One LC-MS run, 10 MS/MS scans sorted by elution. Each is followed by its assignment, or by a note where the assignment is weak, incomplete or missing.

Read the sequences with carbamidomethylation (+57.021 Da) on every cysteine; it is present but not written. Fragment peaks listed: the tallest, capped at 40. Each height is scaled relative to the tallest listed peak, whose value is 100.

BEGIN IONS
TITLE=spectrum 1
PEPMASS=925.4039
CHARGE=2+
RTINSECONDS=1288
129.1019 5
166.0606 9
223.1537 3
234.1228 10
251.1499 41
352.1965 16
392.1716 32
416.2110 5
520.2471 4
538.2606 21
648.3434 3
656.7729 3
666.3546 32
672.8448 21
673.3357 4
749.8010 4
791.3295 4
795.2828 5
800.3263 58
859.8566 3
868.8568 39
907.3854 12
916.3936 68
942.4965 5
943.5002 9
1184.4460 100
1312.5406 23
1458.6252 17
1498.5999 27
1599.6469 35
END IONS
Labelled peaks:
- 392.1716: y3 +CGR
- 795.2828: y6 +CQD
- 1184.4460: y9 +PYE
- 1312.5406: y10 +K
- 656.7729: y10(2+)
- 1498.5999: y12 +GE
- 749.8010: y12(2+)
- 1599.6469: y13 +T
- 800.3263: y13(2+)
- 868.8568: y14(2+) +H
- 251.1499: b2 +IH
- 352.1965: b3 +T
- 538.2606: b5 +GE
- 666.3546: b6 +K
- 1458.6252: b12
- 791.3295: y13-H2O(2+)
- 859.8566: y14-H2O(2+)
- 520.2471: b5-H2O
- 648.3434: b6-H2O
- 223.1537: a2
- 916.3936: parent-H2O(2+)
- 416.2110: int(TGEK)
Interpretation: IHTGEKPYECQDCGR
Match confidence: fairly high
Theoretical neutral mass: 1848.7883 Da
Intensity explained: 88%

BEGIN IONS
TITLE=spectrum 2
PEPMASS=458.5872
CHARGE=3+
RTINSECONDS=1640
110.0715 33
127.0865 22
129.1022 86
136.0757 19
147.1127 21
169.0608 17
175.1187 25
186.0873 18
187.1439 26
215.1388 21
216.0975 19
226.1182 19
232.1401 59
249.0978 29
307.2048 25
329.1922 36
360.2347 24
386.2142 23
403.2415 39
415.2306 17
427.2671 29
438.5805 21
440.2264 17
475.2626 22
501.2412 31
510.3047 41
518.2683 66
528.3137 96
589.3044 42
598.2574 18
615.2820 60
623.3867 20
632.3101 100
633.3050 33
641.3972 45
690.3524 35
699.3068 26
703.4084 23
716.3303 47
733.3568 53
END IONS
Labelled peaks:
- 175.1187: y1 +R
- 232.1401: y2 +G
- 403.2415: y3 +K(+43.01)
- 518.2683: y4 +D
- 632.3101: y5 +N
- 733.3568: y6 +T
- 186.0873: b2 +AN
- 427.2671: b4 +KI
- 528.3137: b5 +T
- 641.3972: b6 +I
- 386.2142: y3-NH3
- 501.2412: y4-NH3
- 615.2820: y5-NH3
- 716.3303: y6-NH3
- 169.0608: b2-NH3
- 510.3047: b5-H2O
- 623.3867: b6-H2O
- 187.1439: int(IT-CO)
- 215.1388: int(IT)
- 216.0975: int(TN)
Interpretation: ANKITITNDK(+43.01)GR
Match confidence: fairly high
Theoretical neutral mass: 1372.7423 Da
Intensity explained: 60%
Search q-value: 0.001

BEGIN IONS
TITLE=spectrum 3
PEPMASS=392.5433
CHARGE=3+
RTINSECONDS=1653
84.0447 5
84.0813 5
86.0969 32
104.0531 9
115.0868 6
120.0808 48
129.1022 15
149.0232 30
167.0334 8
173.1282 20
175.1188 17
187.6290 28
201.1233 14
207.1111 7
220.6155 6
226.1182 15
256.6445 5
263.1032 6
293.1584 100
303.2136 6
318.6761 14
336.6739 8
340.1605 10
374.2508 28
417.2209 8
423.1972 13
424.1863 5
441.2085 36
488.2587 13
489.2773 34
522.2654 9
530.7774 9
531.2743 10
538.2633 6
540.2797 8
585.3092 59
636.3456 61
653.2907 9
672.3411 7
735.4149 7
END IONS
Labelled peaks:
- 175.1188: y1 +R
- 303.2136: y2 +K
- 374.2508: y3 +A
- 187.6290: y3(2+)
- 489.2773: y4 +D
- 636.3456: y5 +F
- 318.6761: y5(2+)
- 735.4149: y6 +V
- 226.1182: b2 +PQ
- 340.1605: b3 +N
- 441.2085: b4 +T
- 540.2797: b5 +V
- 530.7774: y9-H2O(2+)
- 531.2743: y9-NH3(2+)
- 423.1972: b4-H2O
- 424.1863: b4-NH3
- 522.2654: b5-H2O
- 173.1282: int(TV-CO)
- 201.1233: int(TV)
- 263.1032: int(FD)
- 84.0447: imm. Q-NH3
- 84.0813: imm. K-NH3
- 120.0808: imm. F
Interpretation: PQNTVFDAKR
Match confidence: high
Theoretical neutral mass: 1174.6095 Da
Intensity explained: 56%
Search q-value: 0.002
Peptide ends: one end was not made by the enzyme

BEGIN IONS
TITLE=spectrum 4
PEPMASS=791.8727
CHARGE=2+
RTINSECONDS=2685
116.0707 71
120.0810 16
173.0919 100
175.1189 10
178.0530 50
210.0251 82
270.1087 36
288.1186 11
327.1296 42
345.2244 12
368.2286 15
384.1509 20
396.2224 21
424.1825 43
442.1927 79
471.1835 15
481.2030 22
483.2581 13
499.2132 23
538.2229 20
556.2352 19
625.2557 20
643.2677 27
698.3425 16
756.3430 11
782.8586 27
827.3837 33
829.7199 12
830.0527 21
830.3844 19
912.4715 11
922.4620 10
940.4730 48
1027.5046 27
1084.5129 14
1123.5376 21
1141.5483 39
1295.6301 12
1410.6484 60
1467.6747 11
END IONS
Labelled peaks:
- 116.0707: y1 +P
- 173.0919: y2 +G
- 288.1186: y3 +D
- 442.1927: y5 +PG
- 499.2132: y6 +G
- 556.2352: y7 +G
- 643.2677: y8 +S
- 396.2224: b5
- 483.2581: b6 +S
- 698.3425: b8 +SQ
- 827.3837: b9 +E
- 940.4730: b10 +L
- 1027.5046: b11 +S
- 1141.5483: b13 +GG
- 1295.6301: b15 +PG
- 1410.6484: b16 +D
- 1467.6747: b17 +G
- 270.1087: y3-H2O
- 327.1296: y4-H2O
- 424.1825: y5-H2O
- 481.2030: y6-H2O
- 538.2229: y7-H2O
- 625.2557: y8-H2O
- 922.4620: b10-H2O
- 1123.5376: b13-H2O
- 368.2286: a5
- 912.4715: a10
- 782.8586: parent-H2O(2+)
Interpretation: PGAGLSSQELSGGPGDGP
Match confidence: high
Theoretical neutral mass: 1581.7271 Da
Intensity explained: 76%
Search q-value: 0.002
Protein: Transcription intermediary factor 1-beta (TRIM28, Q13263)
Peptide ends: one end was not made by the enzyme

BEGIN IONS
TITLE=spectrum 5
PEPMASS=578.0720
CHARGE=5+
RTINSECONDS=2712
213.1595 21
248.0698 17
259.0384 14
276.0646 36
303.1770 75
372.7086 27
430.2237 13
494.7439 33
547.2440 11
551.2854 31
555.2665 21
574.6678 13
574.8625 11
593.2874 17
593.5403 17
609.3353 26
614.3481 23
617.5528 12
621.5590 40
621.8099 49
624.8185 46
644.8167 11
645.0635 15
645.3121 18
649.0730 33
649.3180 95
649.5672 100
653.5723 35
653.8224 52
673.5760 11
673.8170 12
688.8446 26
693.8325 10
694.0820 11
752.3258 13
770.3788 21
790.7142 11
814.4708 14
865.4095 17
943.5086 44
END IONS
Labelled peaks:
- 303.1770: y2 +QR
- 372.7086: y6(2+)
- 430.2237: y7(2+) +D
- 494.7439: y8(2+) +E
- 551.2854: y9(2+) +L
- 624.8185: y10(2+) +F
- 688.8446: y11(2+) +Q
- 770.3788: y12(2+) +Y
- 790.7142: y19(3+)
- 276.0646: b2 +DC
- 248.0698: a2
- 574.6678: parent-NH3(5+)
Interpretation: DCQLNAHKDHQYQFLEDAVRN(+0.98)QR
Match confidence: fairly high
Theoretical neutral mass: 2885.3263 Da
Intensity explained: 32%
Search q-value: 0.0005
Protein: Transcription intermediary factor 1-beta (TRIM28, Q13263)

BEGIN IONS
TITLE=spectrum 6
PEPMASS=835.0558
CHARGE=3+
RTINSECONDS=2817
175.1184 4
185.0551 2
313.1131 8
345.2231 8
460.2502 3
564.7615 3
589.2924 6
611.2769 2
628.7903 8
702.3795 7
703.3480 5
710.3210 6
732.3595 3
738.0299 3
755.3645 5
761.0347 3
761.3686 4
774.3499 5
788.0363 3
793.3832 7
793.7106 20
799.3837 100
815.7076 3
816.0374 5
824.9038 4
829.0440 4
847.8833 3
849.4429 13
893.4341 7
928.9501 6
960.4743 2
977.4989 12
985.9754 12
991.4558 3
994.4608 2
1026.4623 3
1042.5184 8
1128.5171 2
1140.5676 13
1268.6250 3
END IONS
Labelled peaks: -
Interpretation: no reliable match

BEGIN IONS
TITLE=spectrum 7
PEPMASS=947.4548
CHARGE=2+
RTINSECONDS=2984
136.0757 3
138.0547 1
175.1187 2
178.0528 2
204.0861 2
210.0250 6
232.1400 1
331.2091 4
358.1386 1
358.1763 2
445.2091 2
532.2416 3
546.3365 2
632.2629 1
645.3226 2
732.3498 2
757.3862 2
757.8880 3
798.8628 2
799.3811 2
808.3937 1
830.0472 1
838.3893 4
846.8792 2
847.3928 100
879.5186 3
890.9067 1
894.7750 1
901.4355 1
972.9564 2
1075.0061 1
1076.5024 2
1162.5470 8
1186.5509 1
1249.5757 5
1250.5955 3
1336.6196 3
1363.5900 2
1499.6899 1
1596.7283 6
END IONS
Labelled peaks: -
Interpretation: no reliable match

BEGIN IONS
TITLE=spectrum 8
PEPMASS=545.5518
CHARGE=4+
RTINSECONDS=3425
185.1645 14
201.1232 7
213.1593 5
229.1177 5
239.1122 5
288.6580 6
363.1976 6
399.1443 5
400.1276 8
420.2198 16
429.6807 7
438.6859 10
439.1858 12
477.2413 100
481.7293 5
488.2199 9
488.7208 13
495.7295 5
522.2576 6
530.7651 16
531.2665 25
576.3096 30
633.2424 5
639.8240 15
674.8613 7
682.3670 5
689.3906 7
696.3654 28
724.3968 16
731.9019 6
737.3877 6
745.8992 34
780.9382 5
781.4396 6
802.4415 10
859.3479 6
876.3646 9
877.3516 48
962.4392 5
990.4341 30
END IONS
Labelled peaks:
- 363.1976: y3 +STR
- 420.2198: y4 +G
- 477.2413: y5 +G
- 576.3096: y6 +V
- 288.6580: y6(2+)
- 689.3906: y7 +L
- 639.8240: b11(2+)
- 696.3654: b12(2+) +L
- 745.8992: b13(2+) +V
- 802.4415: b14(2+) +L
- 724.3968: y14-H2O(2+)
- 737.3877: b13-NH3(2+)
- 185.1645: int(LV-CO)
- 201.1232: int(LD-CO)
- 213.1593: int(LV)
- 229.1177: int(LD)
Interpretation: DAK(+43.01)LDKAQIHDLVLVGGSTR
Match confidence: very low
Lower-ranked matches: DAKLDK(+43.01)AQIHDLVLVGGSTR, very low; (+43.01)-DAKLDKAQIHDLVLVGGSTR, very low

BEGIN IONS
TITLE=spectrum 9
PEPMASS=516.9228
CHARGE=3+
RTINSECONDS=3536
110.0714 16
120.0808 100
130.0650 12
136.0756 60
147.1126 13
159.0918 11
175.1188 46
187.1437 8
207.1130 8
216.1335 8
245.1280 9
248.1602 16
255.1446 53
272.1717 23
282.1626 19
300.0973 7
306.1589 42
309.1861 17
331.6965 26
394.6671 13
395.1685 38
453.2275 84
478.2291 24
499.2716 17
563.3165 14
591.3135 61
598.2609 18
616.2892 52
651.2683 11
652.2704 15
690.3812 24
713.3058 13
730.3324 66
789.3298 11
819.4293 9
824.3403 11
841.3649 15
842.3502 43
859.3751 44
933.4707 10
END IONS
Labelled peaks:
- 175.1188: y1 +R
- 306.1589: y2 +M
- 453.2275: y3 +F
- 616.2892: y4 +Y
- 730.3324: y5 +N
- 859.3751: y6 +E
- 478.2291: b4
- 591.3135: b5 +I
- 690.3812: b6 +V
- 819.4293: b7 +E
- 933.4707: b8 +N
- 713.3058: y5-NH3
- 841.3649: y6-H2O
- 842.3502: y6-NH3
- 207.1130: a2
- 563.3165: a5
- 216.1335: int(SK)
- 120.0808: imm. F
- 136.0756: imm. Y
Interpretation: FSKDIVENYFMR
Match confidence: high
Theoretical neutral mass: 1547.7442 Da
Intensity explained: 67%
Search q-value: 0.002
Protein: Transcription intermediary factor 1-beta (TRIM28, Q13263)
Peptide ends: one end was not made by the enzyme

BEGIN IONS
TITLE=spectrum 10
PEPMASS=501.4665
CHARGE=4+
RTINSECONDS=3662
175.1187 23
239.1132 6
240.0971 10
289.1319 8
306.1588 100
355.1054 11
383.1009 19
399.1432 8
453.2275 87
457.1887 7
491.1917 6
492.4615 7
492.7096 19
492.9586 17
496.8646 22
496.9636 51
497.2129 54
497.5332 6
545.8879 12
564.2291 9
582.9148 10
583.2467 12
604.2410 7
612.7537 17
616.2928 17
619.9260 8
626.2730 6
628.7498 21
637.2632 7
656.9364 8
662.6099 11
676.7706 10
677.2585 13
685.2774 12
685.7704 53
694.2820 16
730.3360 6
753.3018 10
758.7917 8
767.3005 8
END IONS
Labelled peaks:
- 175.1187: y1 +R
- 306.1588: y2 +M
- 453.2275: y3 +F
- 616.2928: y4 +Y
- 730.3360: y5 +N
- 612.7537: y9(2+)
- 582.9148: y13(3+)
- 564.2291: b4
- 637.2632: b10(2+)
- 694.2820: b11(2+) +N
- 289.1319: y2-NH3
- 604.2410: y9-NH3(2+)
- 239.1132: b2-H2O
- 240.0971: b2-NH3
- 399.1432: b3-H2O
- 628.7498: b10-NH3(2+)
- 685.2774: b11-H2O(2+)
- 685.7704: b11-NH3(2+)
- 767.3005: b12-NH3(2+)
- 496.9636: parent-H2O(4+)
- 497.2129: parent-NH3(4+)
- 583.2467: y13(3+) 13C
Interpretation: QQCFSKDIVENYFMR, carrying a calcium ion in place of two protons (+37.947 Da) at an undetermined site
Match confidence: fairly high
Protein: Transcription intermediary factor 1-beta (TRIM28, Q13263)

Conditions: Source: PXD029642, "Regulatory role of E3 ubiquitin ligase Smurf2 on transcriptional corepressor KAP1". This one is from Homo sapiens. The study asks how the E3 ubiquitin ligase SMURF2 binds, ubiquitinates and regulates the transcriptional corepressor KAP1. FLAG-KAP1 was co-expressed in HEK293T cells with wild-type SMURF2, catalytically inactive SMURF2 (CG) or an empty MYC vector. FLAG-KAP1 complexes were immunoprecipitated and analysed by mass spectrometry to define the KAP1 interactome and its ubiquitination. HEK293T cells co-transfected (PEI); NP-40 lysis; anti-FLAG (or anti-MYC) immunoprecipitation; urea elution; LC-MS/MS on Q Exactive; Proteome Discoverer searches including GlyGly (ubiquitin remnant) and phospho modifications. Recorded for this sample: strain: HEK293T; material: cells; genotype: FLAG-KAP1 overexpression. Proteolytic enzyme: trypsin. Recorded with HCD fragmentation (instrument: Q Exactive).